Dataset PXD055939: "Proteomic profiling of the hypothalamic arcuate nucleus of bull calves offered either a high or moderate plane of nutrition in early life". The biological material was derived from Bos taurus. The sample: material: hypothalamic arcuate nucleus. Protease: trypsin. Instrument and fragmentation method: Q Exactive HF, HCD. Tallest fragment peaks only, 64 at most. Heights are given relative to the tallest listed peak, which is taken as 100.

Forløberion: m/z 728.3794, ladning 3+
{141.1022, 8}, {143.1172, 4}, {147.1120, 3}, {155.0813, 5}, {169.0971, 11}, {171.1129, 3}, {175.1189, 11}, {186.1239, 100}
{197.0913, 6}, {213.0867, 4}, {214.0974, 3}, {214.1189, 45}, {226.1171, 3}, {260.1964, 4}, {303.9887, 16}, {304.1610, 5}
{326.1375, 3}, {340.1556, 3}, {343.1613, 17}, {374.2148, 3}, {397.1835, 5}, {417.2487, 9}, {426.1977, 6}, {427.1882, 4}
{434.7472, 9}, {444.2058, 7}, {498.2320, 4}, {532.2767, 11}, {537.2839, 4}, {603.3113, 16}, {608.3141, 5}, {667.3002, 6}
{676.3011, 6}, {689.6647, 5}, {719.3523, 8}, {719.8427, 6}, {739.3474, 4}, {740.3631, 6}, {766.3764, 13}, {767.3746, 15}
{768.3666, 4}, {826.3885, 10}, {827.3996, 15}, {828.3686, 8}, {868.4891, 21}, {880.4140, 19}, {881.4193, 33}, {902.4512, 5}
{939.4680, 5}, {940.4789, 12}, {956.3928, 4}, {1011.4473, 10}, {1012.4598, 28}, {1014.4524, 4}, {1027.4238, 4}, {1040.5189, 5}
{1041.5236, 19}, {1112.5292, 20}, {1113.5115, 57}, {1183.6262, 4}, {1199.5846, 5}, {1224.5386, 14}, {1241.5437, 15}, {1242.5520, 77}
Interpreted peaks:
| m/z | ion |
|---|---|
| 147.11 | y1 |
| 868.49 | y8 |
| 434.75 | y8++ |
| 1183.63 | y11 |
| 171.11 | b2 |
| 343.16 | b4 |
| 143.12 | a2 |
Sequence: VADGQISTEVSEVPVANDKPK
How sure: fairly high
Modified residues: none; Molecular formula: C93H155N25O35; Theoretical neutral mass: 2182.1117 Da; Precursor mass error: +2.1 ppm; Cleavages seen: 5 of 20; Source protein: Transporter (SLC6A1, A0AAF6DMF8); Location: 8-28; Neutral mass: 2182.116 Da; Residues the ladder does not order: V1-A2, D3-G4, Q5-V10, S11-V13, P14-P20
Apparently also in the isolation window: NVETMNYADIER, 2+, precursor 727.83. Ions: y1 175.12, b2 214.12, y2 304.16, y3 417.25, b4 444.21, y5 603.31, y6 766.38, y7 880.41, y10 1241.54